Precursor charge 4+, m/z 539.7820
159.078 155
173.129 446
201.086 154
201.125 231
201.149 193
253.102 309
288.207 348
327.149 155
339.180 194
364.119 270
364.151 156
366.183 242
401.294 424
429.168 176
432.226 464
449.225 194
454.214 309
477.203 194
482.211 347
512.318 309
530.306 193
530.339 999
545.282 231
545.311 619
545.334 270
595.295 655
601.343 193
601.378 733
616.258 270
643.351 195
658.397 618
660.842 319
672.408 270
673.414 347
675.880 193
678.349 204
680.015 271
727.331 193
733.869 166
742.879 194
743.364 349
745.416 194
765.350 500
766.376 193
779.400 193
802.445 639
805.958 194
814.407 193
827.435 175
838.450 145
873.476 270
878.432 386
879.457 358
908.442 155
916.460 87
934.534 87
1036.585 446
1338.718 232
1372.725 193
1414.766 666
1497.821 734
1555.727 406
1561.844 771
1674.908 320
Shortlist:
1) TQDHIFASRPPSM(+15.99)AAEIIR (fairly confident)
Monoisotopic mass: 2155.0844 Da
Precursor error: +6.7 ppm
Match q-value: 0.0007
Observed mass: 2155.099 Da
Fragment matches:
y2: 288.207
y3: 401.294
y3++: 201.149
y4: 530.339
y5: 601.378
y6: 672.408
y13: 1414.766
y14: 1561.844
y15: 1674.908
b4: 482.211
b5: 595.295
b13++: 742.879
b14: 1555.727
b16++: 878.432
y4-H2O: 512.318
y7-NH3: 802.445
y10-CH4SO: 1036.585
b12-NH3++: 660.842
b13-H2O++: 733.869
a4: 454.214
internal DHI: 366.183

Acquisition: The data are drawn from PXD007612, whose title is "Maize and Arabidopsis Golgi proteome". The study's record names Arabidopsis thaliana and Zea mays. Enzyme: trypsin. MS/MS acquired on TripleTOF 5600.